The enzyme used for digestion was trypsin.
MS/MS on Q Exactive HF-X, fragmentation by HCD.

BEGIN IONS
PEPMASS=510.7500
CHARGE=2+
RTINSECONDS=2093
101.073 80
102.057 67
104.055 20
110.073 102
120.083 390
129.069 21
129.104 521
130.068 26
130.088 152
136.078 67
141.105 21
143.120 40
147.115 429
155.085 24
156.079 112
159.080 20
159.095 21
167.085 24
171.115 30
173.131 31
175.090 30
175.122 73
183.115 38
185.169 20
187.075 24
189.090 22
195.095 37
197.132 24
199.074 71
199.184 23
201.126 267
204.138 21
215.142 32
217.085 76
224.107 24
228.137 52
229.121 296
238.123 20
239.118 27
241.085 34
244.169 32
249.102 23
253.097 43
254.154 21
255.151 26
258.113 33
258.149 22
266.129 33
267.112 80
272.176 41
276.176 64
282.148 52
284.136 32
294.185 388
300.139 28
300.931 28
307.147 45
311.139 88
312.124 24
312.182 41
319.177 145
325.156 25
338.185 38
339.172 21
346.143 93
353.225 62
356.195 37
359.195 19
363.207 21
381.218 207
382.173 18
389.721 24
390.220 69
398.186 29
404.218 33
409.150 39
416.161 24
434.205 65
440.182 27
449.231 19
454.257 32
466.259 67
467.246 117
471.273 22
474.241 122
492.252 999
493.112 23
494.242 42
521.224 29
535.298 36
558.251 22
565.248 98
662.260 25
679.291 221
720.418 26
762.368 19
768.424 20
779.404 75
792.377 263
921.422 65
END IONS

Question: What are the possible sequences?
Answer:
  VEINMDGSR 0.99

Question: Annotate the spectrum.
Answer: 229.121 -> b2, 201.126 -> a2, 792.377 -> y7, 679.291 -> y6, 319.177 -> y3, 565.248 -> y5, 175.122 -> y1, 102.057 -> imm. E, 921.422 -> y8, 434.205 -> y4, 662.260 -> y6-NH3, 104.055 -> imm. M

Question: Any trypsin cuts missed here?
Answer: The peptide contains none.

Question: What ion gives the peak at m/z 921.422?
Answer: The peak at m/z 921.422 is the ion y8, which here means the last 8 residues (EINMDGSR), charge 1+.